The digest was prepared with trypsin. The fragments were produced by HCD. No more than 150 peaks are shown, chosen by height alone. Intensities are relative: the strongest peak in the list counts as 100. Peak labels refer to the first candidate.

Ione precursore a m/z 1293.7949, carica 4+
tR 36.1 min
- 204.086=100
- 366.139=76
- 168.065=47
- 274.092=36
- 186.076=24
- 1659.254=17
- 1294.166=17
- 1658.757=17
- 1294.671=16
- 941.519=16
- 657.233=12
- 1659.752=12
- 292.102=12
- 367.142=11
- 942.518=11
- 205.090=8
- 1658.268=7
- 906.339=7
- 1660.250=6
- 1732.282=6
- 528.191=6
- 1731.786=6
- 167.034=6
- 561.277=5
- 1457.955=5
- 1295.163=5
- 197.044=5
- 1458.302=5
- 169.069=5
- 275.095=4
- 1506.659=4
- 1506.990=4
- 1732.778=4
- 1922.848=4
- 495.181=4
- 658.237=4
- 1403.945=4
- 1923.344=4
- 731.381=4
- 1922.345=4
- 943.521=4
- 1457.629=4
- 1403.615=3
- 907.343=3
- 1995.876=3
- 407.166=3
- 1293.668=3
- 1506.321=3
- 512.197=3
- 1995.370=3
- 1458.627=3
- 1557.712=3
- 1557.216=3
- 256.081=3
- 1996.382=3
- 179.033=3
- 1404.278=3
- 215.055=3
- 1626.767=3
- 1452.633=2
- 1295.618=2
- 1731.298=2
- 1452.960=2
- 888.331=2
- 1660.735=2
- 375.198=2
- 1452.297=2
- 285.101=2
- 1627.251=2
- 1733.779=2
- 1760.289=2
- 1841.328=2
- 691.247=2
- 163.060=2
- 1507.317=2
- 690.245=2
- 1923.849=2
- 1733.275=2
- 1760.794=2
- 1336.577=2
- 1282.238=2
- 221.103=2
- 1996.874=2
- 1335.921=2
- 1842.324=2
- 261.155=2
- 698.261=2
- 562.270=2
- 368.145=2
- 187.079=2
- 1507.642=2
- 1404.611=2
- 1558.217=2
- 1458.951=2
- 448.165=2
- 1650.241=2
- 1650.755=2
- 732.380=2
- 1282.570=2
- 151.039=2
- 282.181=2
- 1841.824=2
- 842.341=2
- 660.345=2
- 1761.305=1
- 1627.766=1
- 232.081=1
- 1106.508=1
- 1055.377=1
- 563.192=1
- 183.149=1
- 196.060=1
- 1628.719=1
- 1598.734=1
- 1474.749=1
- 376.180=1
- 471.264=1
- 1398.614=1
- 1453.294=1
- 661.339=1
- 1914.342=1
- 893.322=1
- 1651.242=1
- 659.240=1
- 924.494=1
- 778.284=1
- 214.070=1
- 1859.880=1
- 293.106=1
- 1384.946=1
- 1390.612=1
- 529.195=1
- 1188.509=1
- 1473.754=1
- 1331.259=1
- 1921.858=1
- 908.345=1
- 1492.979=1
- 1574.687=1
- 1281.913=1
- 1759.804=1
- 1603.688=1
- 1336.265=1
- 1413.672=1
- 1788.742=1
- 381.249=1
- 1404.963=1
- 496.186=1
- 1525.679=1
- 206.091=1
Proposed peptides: no reliable match
Observed mass: 5171.150 Da